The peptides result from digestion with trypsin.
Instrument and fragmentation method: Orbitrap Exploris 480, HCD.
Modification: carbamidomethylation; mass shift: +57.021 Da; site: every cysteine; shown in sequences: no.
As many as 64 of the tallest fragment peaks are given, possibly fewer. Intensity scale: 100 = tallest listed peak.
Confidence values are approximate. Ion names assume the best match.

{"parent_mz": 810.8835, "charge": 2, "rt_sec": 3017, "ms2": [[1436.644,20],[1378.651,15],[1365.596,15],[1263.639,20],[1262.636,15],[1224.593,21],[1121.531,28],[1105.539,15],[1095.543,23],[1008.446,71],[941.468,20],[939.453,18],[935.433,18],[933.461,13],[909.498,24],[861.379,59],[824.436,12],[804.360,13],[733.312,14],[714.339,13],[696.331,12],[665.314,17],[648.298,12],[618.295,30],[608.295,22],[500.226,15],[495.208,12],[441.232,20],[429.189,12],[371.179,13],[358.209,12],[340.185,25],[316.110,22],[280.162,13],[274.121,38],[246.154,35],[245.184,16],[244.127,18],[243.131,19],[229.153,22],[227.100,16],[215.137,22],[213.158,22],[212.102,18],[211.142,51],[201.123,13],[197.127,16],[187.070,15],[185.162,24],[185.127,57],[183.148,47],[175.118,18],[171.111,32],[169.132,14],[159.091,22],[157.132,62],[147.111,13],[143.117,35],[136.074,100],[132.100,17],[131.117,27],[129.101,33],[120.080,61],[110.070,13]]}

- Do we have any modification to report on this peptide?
  No, nothing to report.

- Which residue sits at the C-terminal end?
  R, arginine.

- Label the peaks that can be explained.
  imm F = 120.08; a2 = 157.13; imm W = 159.09; y1 = 175.12; b2 = 185.13; y2 = 246.15; internal ADE = 316.11; b5 = 500.23; y5 = 618.30; y7 = 804.36; y8 = 861.38; y9 = 1008.45; y10 = 1121.53; y12 = 1365.60; y13 = 1436.64

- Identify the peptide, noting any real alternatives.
  AIADELFGADWADAR, 99%